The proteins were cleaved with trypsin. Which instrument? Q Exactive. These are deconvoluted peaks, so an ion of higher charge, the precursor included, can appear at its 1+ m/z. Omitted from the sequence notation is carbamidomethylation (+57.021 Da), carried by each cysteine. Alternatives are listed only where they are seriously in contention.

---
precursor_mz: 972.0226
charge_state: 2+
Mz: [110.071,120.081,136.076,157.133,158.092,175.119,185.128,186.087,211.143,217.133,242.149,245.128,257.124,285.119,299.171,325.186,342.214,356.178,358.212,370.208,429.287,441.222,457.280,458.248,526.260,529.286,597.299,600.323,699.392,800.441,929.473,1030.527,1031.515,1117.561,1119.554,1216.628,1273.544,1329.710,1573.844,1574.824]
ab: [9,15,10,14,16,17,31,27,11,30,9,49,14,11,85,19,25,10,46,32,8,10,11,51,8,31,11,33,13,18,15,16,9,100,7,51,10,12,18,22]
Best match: LANAPFLVSTETVAAPWR (99%)
Mods: none; Chemical formula: C90H139N23O25; Precursor mass error: -0.3 ppm; Explained intensity: 86%; Order taken from the database: L1-A2, P5-F6, P16-W17
Marked peaks: 120.081 [Imm-F], 157.133 [a2], 158.092 [y1-17], 175.119 [y1], 185.128 [b2], 186.087 [int AN], 217.133 [int PF-28], 242.149 [int VAA], 245.128 [int PF], 257.124 [int ANA], 299.171 [b3], 342.214 [a4], 358.212 [int PFL], 370.208 [b4], 441.222 [y3-17], 457.280 [int PFLV], 458.248 [y3], 529.286 [y4], 597.299 [b6-17], 600.323 [y5], 699.392 [y6], 800.441 [y7], 929.473 [y8], 1030.527 [y9], 1117.561 [y10], 1216.628 [y11], 1329.710 [y12], 1573.844 [y14]